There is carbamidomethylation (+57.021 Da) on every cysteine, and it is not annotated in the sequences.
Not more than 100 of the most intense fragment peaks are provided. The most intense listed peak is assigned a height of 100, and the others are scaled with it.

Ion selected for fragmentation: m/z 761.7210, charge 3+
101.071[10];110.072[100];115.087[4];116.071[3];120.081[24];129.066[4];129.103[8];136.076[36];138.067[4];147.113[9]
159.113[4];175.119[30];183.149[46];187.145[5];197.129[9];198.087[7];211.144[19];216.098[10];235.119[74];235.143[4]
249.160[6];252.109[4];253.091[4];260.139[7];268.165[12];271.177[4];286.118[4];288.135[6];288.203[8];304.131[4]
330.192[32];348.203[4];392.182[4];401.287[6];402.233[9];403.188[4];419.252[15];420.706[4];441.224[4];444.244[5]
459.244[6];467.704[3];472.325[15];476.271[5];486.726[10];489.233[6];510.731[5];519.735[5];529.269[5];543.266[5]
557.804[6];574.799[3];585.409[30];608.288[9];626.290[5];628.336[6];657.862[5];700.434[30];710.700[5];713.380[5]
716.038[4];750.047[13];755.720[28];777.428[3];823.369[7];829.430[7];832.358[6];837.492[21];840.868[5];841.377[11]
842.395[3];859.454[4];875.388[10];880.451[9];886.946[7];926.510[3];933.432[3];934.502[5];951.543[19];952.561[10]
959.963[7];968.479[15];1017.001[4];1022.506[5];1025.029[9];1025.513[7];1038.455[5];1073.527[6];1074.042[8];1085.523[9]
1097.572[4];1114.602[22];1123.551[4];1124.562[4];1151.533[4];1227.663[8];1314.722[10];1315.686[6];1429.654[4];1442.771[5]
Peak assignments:
ion	m/z
immonium H	110.072
b2	235.119
int(PL-CO)	183.149
immonium Y	136.076
b3-H2O	330.192
y6	700.434
y1	175.119
y5	585.409
precursor-H2O+++	755.720
y9	1114.602
y7	837.492
int(PL)	211.144
y8	951.543
y16++	968.479
y7++	419.252
y4	472.325
b7	841.377
y11	1314.722
int(SQ)	216.098
immonium Q	101.071
y17++	1025.029
b5-H2O	608.288
y2	288.203
b7-H2O	823.369
y16-NH3++	959.963
int(SQ-H2O)	198.087
y14++	829.430
y15++	886.946
y9++	557.804
int(PLYD)	489.233
y3	401.287
b9-H2O	1038.455
y8-NH3	934.502
y12	1442.771
b14-H2O++	840.868
b9-H2O++	519.735
b5	626.290
y8++	476.271
y12-NH3++	713.380
y11++	657.862
b3	348.203
y18+++	716.038
int(HD)	253.091
int(LYD)	392.182
int(NH)	252.109
y9-NH3	1097.572
b12-NH3	1429.654
y2-NH3	271.177
b16-NH3++	933.432
Top candidate: HPLYDSQQSLYNHDIALLR (confidence 99%)
PTMs: none
Calculated mass: 2282.1444 Da
Precursor mass error: -1.4 ppm
Explained intensity: 70%
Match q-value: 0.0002
From protein: Coagulation factor IX (f9a, A0A1S3STQ4)
Organism: Salmo salar
Residues whose order the peaks leave open: S6-Q7, S9-L10

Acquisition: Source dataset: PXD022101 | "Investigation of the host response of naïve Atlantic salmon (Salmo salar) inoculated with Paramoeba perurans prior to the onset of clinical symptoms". The sample comes from Salmo salar. Sample details: material: blood serum. Proteins were cut into peptides with trypsin. Spectra from Q Exactive, fragmentation method HCD.